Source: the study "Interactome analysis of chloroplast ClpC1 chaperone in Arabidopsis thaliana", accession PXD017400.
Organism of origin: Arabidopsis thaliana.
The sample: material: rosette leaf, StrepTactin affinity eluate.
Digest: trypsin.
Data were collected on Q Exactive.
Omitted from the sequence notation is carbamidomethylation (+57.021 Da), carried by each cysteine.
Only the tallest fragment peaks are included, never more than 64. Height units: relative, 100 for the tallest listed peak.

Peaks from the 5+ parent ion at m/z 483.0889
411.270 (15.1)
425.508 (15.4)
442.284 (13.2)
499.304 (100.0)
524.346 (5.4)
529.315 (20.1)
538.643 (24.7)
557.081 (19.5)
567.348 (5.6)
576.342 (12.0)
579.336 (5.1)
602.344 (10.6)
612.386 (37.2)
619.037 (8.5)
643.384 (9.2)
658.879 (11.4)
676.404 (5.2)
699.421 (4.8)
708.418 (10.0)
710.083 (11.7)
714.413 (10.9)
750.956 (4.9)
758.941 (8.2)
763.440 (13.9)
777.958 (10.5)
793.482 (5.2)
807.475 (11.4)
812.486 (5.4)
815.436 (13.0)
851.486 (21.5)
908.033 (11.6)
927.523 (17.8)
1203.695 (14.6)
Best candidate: SVPTVIIFKGGEKKDSIIGAVPR [confident]
Formula: C110H187N29O31
Precursor mass error: +5.5 ppm
Explained intensity: 50%
Precursor neutral mass: 2410.408 Da
Order not shown by the fragments: S1-P3, K9-K14, S16-I17, A20-R23
Peak labels:
| m/z | ion |
|---|---|
| 442.284 | y4 |
| 499.304 | y5 |
| 524.346 | PTVII internal |
| 612.386 | y6 |
| 643.384 | y18^3 |
| 676.404 | y19^3 |
| 710.083 | y20^3 |
| 777.958 | y15^2 |
| 812.486 | y8 |
| 851.486 | y16^2 |
| 908.033 | y17^2 |
| 927.523 | y9 |